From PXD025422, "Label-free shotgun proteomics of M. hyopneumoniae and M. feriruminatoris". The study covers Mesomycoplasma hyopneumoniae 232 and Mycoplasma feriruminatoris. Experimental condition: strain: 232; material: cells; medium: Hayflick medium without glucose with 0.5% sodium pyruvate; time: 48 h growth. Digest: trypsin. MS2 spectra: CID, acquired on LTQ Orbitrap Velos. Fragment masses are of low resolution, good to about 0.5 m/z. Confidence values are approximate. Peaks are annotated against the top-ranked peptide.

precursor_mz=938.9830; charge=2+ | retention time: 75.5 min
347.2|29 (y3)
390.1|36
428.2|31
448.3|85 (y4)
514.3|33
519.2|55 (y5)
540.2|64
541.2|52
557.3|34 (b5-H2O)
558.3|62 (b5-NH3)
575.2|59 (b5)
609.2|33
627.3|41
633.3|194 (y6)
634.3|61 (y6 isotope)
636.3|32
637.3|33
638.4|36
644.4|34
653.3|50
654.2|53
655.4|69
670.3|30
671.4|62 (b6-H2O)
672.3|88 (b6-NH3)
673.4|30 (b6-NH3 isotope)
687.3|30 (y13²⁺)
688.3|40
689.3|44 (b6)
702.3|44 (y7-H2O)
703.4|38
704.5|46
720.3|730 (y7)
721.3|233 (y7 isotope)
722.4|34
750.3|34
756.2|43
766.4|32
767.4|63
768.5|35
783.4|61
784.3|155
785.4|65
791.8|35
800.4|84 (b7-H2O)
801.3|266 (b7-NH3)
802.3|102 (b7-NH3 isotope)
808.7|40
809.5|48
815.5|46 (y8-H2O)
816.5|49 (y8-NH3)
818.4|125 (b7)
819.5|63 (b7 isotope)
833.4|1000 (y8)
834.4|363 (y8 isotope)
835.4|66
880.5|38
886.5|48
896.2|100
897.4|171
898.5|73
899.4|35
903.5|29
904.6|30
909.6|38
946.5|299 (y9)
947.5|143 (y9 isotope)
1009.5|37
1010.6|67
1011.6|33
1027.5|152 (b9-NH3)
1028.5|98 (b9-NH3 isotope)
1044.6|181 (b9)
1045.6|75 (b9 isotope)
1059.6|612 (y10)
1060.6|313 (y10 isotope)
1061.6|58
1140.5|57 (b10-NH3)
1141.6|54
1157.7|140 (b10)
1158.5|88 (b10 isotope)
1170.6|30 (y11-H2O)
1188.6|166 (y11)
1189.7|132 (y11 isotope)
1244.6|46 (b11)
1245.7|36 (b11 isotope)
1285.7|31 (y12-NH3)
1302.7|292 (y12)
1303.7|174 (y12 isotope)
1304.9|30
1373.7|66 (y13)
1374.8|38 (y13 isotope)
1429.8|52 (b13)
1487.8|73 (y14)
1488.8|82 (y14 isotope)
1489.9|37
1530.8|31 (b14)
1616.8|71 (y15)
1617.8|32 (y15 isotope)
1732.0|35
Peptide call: FIENANEIILSNATAEK (prob. 99%)
Chemical formula: C82H133N21O29
Calculated monoisotopic mass: 1875.9578 Da
Precursor mass error: -3.4 ppm
Intensity explained: 76%
Bond coverage: 13 of 16
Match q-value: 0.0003
Protein match: ABC transporter domain-containing protein (mhp395, Q600Q9)
Organism: Mesomycoplasma hyopneumoniae
Neutral mass: 1875.951 Da
Order not fixed by the main ion series: F1-I2, A15-K17